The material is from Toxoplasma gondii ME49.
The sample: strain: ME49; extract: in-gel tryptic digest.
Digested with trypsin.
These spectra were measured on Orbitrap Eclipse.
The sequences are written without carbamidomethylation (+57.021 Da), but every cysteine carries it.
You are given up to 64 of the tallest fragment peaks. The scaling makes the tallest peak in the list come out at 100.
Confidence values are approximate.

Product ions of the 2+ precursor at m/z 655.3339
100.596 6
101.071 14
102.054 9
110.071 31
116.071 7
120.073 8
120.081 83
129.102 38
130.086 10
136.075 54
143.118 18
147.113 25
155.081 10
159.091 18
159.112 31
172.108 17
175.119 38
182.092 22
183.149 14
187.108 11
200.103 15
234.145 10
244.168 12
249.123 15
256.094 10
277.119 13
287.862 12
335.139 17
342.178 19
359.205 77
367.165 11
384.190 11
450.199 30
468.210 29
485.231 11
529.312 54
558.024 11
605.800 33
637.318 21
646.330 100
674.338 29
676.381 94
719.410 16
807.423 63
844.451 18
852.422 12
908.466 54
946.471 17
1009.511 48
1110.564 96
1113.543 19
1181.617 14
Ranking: {"QATTTMFGLPSR": "50%", "QATTTMFGIPSR": "50%"}
Neutral mass: 1308.653 Da
Assigned peaks for the first candidate:
y(1) +R	175.12
y(3) +PS	359.21
y(5) +GL	529.31
y(6) +F	676.38
y(7) +M	807.42
y(8) +T	908.47
y(9) +T	1009.51
y(10) +T	1110.56
y(11) +A	1181.62
b(2) +QA	200.10
y(3)-NH3	342.18
b(2)-H2O	182.09
b(4)-H2O	384.19
b(5)-H2O	485.23
a(1)	101.07
a(2)	172.11
prec-H2O++	646.33
imm F	120.08